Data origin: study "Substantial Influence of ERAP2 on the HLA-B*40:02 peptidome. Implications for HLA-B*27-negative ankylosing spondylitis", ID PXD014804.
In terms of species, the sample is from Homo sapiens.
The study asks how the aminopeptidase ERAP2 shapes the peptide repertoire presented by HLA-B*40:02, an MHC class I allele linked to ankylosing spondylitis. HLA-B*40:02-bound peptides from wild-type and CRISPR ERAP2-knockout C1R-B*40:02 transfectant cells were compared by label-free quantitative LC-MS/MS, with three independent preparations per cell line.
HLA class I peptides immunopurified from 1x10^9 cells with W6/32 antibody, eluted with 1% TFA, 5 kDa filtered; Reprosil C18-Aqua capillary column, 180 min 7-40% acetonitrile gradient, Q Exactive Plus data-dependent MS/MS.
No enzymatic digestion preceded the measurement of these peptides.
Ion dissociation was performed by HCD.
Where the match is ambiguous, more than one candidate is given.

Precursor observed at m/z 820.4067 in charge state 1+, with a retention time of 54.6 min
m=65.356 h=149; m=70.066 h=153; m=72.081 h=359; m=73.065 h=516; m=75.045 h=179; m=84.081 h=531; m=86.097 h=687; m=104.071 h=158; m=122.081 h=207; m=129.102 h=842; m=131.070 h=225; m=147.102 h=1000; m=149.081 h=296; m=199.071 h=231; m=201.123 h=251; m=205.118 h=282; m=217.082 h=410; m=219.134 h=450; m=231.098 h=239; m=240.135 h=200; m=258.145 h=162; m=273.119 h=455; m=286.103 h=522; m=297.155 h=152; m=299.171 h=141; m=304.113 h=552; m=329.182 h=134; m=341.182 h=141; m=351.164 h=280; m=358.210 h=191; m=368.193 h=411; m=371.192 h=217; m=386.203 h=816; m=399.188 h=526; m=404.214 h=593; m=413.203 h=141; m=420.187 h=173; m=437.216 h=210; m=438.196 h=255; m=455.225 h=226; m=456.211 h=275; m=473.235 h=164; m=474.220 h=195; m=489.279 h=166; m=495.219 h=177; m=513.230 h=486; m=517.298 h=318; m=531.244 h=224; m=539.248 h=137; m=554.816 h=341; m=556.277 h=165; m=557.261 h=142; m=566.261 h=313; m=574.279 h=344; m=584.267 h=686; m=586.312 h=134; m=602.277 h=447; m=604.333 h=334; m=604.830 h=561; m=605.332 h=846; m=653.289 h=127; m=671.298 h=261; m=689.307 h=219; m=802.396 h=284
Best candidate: SESLGGASL
Chance of being right: 0.99
Formula: C33H57N9O15 | Theoretical neutral mass: 819.3974 Da | Precursor mass error: +2.5 ppm | Bond coverage: 7 of 8 | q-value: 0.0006 | Protein match: Glutamate receptor ionotropic, NMDA 2D (GRIN2D, O15399) | Organism: Homo sapiens | Observed mass: 819.399 Da | Order taken from the database: S1-E2
Ion assignments:
m=65.356 h=149 n/a; m=70.066 h=153 n/a; m=72.081 h=359 n/a; m=73.065 h=516 n/a; m=75.045 h=179 n/a; m=84.081 h=531 n/a; m=86.097 h=687 Imm-L/I; m=104.071 h=158 n/a; m=122.081 h=207 n/a; m=129.102 h=842 n/a; m=131.070 h=225 n/a; m=147.102 h=1000 n/a; m=149.081 h=296 n/a; m=199.071 h=231 n/a; m=201.123 h=251 y2-H2O; m=205.118 h=282 n/a; m=217.082 h=410 b2; m=219.134 h=450 y2; m=231.098 h=239 n/a; m=240.135 h=200 internal SLG-H2O; m=258.145 h=162 internal SLG; m=273.119 h=455 internal GGAS; m=286.103 h=522 n/a; m=297.155 h=152 n/a; m=299.171 h=141 internal LGGA; m=304.113 h=552 b3; m=329.182 h=134 y4-H2O; m=341.182 h=141 n/a; m=351.164 h=280 n/a; m=358.210 h=191 n/a; m=368.193 h=411 n/a; m=371.192 h=217 n/a; m=386.203 h=816 y5-H2O; m=399.188 h=526 b4-H2O; m=404.214 h=593 y5; m=413.203 h=141 n/a; m=420.187 h=173 n/a; m=437.216 h=210 n/a; m=438.196 h=255 n/a; m=455.225 h=226 n/a; m=456.211 h=275 b5-H2O; m=473.235 h=164 n/a; m=474.220 h=195 b5; m=489.279 h=166 n/a; m=495.219 h=177 n/a; m=513.230 h=486 b6-H2O; m=517.298 h=318 y6; m=531.244 h=224 b6; m=539.248 h=137 n/a; m=554.816 h=341 n/a; m=556.277 h=165 n/a; m=557.261 h=142 n/a; m=566.261 h=313 n/a; m=574.279 h=344 a7; m=584.267 h=686 b7-H2O; m=586.312 h=134 n/a; m=602.277 h=447 b7; m=604.333 h=334 y7; m=604.830 h=561 n/a; m=605.332 h=846 n/a; m=653.289 h=127 n/a; m=671.298 h=261 b8-H2O; m=689.307 h=219 b8; m=802.396 h=284 p-H2O